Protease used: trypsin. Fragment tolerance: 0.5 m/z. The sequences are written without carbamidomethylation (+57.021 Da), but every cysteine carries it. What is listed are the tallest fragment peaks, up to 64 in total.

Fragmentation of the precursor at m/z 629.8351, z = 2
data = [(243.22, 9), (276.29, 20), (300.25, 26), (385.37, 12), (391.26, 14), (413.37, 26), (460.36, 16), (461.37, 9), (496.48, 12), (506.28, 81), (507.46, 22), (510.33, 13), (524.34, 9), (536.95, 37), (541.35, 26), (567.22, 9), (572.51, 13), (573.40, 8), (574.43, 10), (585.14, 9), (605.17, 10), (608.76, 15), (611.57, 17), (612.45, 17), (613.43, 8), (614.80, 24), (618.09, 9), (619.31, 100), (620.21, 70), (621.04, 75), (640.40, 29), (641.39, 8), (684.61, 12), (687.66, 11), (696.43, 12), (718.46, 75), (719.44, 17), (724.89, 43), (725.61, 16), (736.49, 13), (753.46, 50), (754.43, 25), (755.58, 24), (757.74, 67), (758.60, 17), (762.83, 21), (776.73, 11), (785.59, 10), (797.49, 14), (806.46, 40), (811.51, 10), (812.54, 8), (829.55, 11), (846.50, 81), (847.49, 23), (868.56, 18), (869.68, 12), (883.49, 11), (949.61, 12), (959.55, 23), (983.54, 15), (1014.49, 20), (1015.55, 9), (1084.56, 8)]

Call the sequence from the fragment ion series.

The neutral mass of the precursor (m/z 629.8351, 2+) is 1257.656 Da.

y series from the C-terminal end, starting value H2O + H+ (19.018):
y2 276.29: +257.27 = a gap (could be A + W, or C(+57.02) + P, or E + K/Q, or R + T, in either order)
y3 391.26: +114.97 = D
y4 506.28: +115.02 = D
y5 619.31: +113.03 = L/I
y6 718.46: +99.15 = V
y7 846.50: +128.04 = K/Q
y8 959.55: +113.05 = L/I
The last y ion falls 299.11 short of MH+, which corresponds to a gap (could be L/I + W, in either order)

Beginning at a proton (1.007), read the b ions from the N-terminus:
b ion 300.25: +299.24 = a gap (could be L/I + W, in either order)
b ion 413.37: +113.12 = L/I
b ion 541.35: +127.98 = K/Q
b ion 640.40: +99.05 = V
b ion 753.46: +113.06 = L/I
b ion 868.56: +115.10 = D
b ion 983.54: +114.98 = D
b ion 1084.56: +101.02 = T
MH+ less water exceeds the last b ion by 156.09, corresponding to R

Together the steps give [299.24]L(K/Q)VLDDTR, with each open stretch written as its mass. Leu and Ile weigh the same, so both are written L.

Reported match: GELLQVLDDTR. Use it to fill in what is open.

GEL accounts for the 299.24 gap (calc. 299.148).
Whole peptide: calculated 1257.656 Da, measured 1257.656.

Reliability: confident
Peak labels: 276.29 = y2 | 300.25 = b3 | 385.37 = a4 | 391.26 = y3 | 413.37 = b4 | 506.28 = y4 | 507.46 = y4 iso1 | 524.34 = b5-NH3 | 536.95 = y9^2 | 541.35 = b5 | 612.45 = a6 | 619.31 = y5 | 621.04 = parent-H2O^2 | 640.40 = b6 | 641.39 = b6 iso1 | 718.46 = y6 | 719.44 = y6 iso1 | 736.49 = b7-NH3 | 753.46 = b7 | 754.43 = b7 iso1 | 846.50 = y7 | 847.49 = y7 iso1 | 868.56 = b8 | 869.68 = b8 iso1 | 959.55 = y8 | 983.54 = b9 | 1084.56 = b10